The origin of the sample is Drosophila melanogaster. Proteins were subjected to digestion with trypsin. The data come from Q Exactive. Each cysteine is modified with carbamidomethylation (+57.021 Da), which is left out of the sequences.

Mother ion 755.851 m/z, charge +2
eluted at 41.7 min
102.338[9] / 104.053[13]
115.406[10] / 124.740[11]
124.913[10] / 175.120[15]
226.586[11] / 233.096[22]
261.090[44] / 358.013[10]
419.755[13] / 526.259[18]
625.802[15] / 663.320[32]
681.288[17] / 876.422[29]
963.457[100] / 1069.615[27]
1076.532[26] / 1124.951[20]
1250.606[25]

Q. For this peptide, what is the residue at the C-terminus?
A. Arginine [R].

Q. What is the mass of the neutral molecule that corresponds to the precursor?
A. The m/z less the proton mass (1.00728), all multiplied by 2, is 1509.687 Da.

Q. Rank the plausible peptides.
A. MESSLSNVHTSYR (0.99)

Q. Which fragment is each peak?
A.
ion	m/z
y1	175.120
y4	526.259
y5	663.320
y7	876.422
y8	963.457
y9	1076.532
y11	1250.606
y11²⁺	625.802
b2	261.090
a2	233.096
Imm-M	104.053